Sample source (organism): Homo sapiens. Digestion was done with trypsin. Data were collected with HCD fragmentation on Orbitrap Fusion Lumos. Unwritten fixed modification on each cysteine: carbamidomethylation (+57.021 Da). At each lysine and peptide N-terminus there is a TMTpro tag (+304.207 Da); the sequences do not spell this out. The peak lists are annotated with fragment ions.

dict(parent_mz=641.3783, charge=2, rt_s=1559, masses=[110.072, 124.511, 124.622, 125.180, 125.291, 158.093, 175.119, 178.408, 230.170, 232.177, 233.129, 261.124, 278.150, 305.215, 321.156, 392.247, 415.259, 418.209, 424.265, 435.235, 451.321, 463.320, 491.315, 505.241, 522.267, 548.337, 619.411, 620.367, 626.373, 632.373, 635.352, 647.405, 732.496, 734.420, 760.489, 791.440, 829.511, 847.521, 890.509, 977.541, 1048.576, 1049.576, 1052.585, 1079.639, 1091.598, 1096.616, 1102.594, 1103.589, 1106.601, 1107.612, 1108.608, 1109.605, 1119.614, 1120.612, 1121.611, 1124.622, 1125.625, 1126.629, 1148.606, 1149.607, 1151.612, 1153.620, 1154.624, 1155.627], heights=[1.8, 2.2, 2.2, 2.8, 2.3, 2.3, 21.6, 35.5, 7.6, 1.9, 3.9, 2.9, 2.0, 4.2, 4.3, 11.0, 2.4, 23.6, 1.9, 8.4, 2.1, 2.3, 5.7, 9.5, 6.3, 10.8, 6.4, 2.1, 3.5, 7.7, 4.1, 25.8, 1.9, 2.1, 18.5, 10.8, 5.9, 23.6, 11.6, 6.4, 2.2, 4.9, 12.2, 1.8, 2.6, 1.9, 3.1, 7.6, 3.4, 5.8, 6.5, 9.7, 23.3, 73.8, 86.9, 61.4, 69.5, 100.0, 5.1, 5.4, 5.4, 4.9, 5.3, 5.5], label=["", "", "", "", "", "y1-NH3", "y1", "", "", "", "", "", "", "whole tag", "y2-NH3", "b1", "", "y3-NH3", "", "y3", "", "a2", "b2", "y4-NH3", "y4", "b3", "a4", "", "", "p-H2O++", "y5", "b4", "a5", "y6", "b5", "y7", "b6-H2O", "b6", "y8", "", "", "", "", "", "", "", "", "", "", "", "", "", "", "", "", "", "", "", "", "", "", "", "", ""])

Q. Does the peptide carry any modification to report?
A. No, nothing to report.

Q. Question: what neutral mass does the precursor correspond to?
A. It comes to 1280.742 Da, via (m/z − 1.00728) × 2.

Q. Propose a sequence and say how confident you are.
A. SVGVISPYR (confidence 0.99)

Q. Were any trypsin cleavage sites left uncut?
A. Zero.